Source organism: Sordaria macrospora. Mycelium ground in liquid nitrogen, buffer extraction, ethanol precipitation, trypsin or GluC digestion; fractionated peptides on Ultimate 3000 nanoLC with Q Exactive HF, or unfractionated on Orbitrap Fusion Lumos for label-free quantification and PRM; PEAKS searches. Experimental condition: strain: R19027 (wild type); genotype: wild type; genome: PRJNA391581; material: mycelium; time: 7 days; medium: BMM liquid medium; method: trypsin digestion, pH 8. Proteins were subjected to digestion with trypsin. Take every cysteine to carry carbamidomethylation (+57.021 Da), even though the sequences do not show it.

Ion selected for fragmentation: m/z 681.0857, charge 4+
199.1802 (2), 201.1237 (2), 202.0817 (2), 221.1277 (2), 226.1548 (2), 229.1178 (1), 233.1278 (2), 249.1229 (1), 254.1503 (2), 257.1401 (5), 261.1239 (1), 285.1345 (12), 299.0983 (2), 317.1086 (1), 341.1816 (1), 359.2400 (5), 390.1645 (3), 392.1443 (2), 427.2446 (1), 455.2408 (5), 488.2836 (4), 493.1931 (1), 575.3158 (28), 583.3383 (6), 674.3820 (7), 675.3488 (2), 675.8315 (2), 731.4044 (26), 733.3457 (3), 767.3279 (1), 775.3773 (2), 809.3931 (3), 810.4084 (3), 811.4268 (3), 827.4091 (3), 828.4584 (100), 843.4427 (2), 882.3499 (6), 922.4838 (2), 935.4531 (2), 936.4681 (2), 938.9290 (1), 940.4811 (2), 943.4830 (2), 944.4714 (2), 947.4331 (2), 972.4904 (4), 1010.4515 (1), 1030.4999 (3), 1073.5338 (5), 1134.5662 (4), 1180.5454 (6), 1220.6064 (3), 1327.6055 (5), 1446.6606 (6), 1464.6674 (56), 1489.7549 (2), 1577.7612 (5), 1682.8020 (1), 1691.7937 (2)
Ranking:
1. HFGLKPYETFEDINSDPGVSEALR (very strong)
Calculated mass: 2720.3082 Da
Matched intensity: 85%
Backbone bonds with an ion: 17 of 23
Species: Sordaria macrospora
Measured neutral mass: 2720.314 Da
Residues the ladder does not order: H1-F2, G3-L4, P6-Y7, E11-D12, A22-R24
Assigned peaks: 201.1237: internal DI-CO, 202.0817: internal NS, 221.1277: internal TF-CO, 226.1548: internal KP, 229.1178: internal DI, 233.1278: internal PY-CO, 249.1229: internal TF, 254.1503: internal PGV, 257.1401: a2, 261.1239: internal PY, 285.1345: b2, 299.0983: internal NSD-H2O, 317.1086: internal NSD, 341.1816: internal PGVS, 359.2400: y3, 390.1645: internal PYE, 392.1443: internal FED, 427.2446: a4, 455.2408: b4, 488.2836: y4, 493.1931: internal TFED, 575.3158: y5, 583.3383: b5, 674.3820: y6, 731.4044: y7, 767.3279: internal PYETFE, 811.4268: y8-NH3, 828.4584: y8, 843.4427: b7, 938.9290: b16-NH3(2+), 943.4830: y9, 947.4331: b16(2+), 972.4904: b8, 1030.4999: y10, 1073.5338: b9, 1220.6064: b10, 1446.6606: b12-H2O, 1464.6674: b12, 1577.7612: b13, 1691.7937: b14
Probable co-eluting peptide: VIHDNFTIVEGLM[Oxidation]TTVHSYTATQK (4+, m/z 681.09): 827.4091: b7, 935.4531: y8, 940.4811: b8, 1682.8020: y15